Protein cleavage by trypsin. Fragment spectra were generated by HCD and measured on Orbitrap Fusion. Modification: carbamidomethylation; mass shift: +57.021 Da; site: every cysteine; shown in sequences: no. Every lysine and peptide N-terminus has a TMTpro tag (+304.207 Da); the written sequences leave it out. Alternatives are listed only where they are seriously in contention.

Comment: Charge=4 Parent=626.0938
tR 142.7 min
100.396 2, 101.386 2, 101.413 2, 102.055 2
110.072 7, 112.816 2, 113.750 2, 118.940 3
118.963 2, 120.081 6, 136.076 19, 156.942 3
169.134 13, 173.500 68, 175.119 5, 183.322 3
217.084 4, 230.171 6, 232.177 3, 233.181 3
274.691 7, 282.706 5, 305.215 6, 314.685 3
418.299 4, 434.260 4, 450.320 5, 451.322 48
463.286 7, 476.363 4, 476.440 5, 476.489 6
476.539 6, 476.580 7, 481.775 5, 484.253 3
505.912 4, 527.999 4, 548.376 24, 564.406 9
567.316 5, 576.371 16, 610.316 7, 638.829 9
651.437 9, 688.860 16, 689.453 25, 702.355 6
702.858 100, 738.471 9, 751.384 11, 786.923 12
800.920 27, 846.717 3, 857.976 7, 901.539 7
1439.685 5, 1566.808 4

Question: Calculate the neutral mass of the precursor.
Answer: It comes to 2500.346 Da, via (m/z − 1.00728) × 4.

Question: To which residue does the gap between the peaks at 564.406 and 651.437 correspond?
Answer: The residue matching the gap of 87.031 is serine (S), residue mass 87.032.

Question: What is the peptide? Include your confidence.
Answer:
1) ICEVRPCGQPVYSSLK, 99%

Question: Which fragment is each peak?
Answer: 102.06 imm. E, 136.08 imm. Y, 282.71 y2 2+, 305.22 cleaved tag, 418.30 b1, 451.32 y1, 481.78 b5 2+, 564.41 y2, 610.32 b7 2+, 638.83 b8 2+, 651.44 y3, 702.86 b9 2+, 738.47 y4, 751.38 b10 2+, 800.92 b11 2+, 901.54 y5

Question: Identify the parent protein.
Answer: CCN family member 1 (Ccn1, P18406), residues 264 to 279.

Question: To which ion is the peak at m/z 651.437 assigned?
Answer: What appears at m/z 651.437 is y3, namely the last 3 residues (SLK), charge 1+.